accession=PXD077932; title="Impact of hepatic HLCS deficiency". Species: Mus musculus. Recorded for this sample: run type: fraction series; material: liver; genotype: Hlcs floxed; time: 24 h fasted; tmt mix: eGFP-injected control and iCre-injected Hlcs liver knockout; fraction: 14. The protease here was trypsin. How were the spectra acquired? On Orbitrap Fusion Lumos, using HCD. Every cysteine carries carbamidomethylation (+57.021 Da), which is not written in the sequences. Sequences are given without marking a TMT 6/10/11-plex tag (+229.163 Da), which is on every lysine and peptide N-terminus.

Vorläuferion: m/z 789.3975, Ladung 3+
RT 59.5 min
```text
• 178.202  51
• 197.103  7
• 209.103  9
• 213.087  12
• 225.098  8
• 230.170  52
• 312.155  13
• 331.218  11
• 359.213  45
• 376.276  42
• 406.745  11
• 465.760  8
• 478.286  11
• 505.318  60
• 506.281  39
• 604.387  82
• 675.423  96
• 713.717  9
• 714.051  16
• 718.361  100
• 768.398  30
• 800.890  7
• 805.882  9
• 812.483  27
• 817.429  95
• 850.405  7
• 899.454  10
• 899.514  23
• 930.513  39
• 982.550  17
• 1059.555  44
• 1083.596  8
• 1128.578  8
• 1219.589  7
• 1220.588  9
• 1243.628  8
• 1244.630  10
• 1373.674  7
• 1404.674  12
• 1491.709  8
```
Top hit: EFPDVLECTM(ox)SHAVEK
Estimated confidence: very strong, 99%
Lower-ranked matches: -
Modified residues: oxidation on M10
Precursor mass error: +0.3 ppm
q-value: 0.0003
Order taken from the database: P3-D4, T9-M10
Explained peaks: 376.276 (y1) | 505.318 (y2) | 604.387 (y3) | 675.423 (y4) | 812.483 (y5) | 406.745 (y5++) | 899.514 (y6) | 359.213 (b1) | 506.281 (b2) | 718.361 (b4) | 817.429 (b5) | 930.513 (b6) | 1059.555 (b7) | 1219.589 (b8) | 982.550 (y7-CH4SO) | 1083.596 (y8-CH4SO) | 1243.628 (y9-CH4SO) | 331.218 (a1) | 478.286 (a2) | 197.103 (int SH-CO) | 209.103 (int HA) | 213.087 (int PD) | 225.098 (int SH) | 312.155 (int PDV) | 230.170 (intact tag) | 1220.588 (b8 isotope) | 1244.630 (y9-CH4SO isotope)